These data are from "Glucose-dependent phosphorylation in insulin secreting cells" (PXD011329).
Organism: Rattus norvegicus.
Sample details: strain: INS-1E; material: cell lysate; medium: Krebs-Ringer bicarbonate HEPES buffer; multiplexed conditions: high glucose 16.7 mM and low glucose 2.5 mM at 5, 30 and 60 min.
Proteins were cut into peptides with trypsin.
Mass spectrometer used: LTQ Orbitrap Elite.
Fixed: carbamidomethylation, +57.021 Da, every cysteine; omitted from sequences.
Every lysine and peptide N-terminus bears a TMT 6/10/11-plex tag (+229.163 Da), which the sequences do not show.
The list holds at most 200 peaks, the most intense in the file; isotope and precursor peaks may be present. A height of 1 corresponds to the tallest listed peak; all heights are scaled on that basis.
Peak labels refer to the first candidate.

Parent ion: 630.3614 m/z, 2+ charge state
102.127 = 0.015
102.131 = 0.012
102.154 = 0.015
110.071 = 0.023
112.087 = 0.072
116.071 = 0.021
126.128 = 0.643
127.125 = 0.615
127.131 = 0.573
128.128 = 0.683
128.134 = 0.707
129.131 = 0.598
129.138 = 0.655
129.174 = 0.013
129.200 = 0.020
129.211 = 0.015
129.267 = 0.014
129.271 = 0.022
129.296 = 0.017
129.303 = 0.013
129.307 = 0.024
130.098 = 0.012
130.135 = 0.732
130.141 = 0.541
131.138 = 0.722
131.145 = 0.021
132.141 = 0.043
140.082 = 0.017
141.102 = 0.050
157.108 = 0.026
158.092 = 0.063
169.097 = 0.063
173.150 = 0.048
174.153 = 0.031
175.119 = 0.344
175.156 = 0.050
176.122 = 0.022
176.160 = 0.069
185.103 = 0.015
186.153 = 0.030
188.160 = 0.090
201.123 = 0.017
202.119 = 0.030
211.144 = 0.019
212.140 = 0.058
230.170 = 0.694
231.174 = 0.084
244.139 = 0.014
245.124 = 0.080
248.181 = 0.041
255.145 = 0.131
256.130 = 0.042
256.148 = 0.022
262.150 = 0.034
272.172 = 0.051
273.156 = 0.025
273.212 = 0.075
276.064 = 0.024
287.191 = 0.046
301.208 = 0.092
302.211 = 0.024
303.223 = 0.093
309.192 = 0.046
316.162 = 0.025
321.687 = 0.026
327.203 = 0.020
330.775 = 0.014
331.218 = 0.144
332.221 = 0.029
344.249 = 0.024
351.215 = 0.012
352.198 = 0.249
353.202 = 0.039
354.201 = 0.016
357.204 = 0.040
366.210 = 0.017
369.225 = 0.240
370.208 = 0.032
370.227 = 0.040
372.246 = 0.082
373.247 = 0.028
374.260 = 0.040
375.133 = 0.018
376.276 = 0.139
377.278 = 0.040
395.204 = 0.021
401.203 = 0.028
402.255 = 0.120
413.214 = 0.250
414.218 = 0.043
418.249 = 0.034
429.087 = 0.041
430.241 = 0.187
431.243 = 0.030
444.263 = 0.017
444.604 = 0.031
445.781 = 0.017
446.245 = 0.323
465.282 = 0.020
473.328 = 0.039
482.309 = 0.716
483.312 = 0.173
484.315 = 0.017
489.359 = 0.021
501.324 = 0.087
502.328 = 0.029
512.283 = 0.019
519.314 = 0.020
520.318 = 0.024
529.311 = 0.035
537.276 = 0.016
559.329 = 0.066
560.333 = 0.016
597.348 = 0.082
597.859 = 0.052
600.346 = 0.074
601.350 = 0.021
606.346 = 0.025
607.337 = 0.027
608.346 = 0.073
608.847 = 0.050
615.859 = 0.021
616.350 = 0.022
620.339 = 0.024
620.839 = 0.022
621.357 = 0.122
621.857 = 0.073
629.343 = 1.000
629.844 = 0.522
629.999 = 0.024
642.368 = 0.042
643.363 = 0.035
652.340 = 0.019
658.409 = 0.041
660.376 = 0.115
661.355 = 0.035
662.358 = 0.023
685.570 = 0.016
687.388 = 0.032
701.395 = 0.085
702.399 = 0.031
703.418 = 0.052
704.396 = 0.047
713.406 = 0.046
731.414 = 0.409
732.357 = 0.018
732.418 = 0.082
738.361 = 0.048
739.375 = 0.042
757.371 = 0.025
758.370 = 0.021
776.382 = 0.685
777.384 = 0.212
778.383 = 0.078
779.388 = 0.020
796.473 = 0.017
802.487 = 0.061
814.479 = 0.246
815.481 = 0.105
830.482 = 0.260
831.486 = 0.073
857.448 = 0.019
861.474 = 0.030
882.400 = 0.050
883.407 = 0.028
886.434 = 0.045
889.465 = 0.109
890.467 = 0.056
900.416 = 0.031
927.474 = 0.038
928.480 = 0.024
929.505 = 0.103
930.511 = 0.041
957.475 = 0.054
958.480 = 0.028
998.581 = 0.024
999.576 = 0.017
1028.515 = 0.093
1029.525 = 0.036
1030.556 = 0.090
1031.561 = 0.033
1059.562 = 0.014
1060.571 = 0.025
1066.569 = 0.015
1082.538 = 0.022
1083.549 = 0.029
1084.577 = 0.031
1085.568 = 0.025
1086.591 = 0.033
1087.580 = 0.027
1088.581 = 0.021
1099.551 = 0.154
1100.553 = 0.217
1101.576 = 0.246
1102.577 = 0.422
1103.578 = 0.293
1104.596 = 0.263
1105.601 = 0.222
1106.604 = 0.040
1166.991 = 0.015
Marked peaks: 130.14: reporter, 131.14: reporter, 128.13: reporter, 230.17: cleaved tag, 128.13: reporter, 129.14: reporter, 126.13: reporter, 127.13: reporter, 129.13: reporter, 127.13: reporter, 130.14: reporter, 731.41: b5, 175.12: y1, 446.25: b2, 830.48: b6, 413.21: y4-NH3, 814.48: y8, 430.24: y4, 331.22: b1, 621.36: parent-H2O(2+), 660.38: b4, 815.48: y8 isotope, 929.51: y9, 303.22: a1, 701.40: y7, 231.17: cleaved tag isotope, 732.42: b5 isotope, 245.12: y2-NH3, 600.35: y6, 621.86: parent-H2O(2+) isotope, 831.49: b6 isotope, 112.09: immonium R-NH3, 559.33: b3, 158.09: y1-NH3, 802.49: a6, 703.42: a5, 713.41: b5-H2O, 414.22: y4-NH3 isotope, 132.14: reporter isotope, 642.37: b4-H2O, 256.13: int. PAS, 930.51: y9 isotope, 529.31: y5, 418.25: a2, 262.15: y2, 702.40: y7 isotope, 431.24: y4 isotope, 332.22: b1 isotope, 401.20: int. DLTA, 157.11: y1-H2O, 316.16: y3-NH3, 998.58: b8, 176.12: y1 isotope, 601.35: y6 isotope, 131.15: reporter, 512.28: y5-NH3, 999.58: b8 isotope, 796.47: y8-H2O, 560.33: b3 isotope, 244.14: y2-H2O
Best candidate: TDLTAVPASR
Conf.: 0.99
Modifications: only the fixed ones; Calculated monoisotopic mass: 1258.7084 Da; Share of listed intensity explained: 53%; Bonds covered: 8 of 9; Neutral mass: 1258.708 Da; Order not shown by the fragments: P7-A8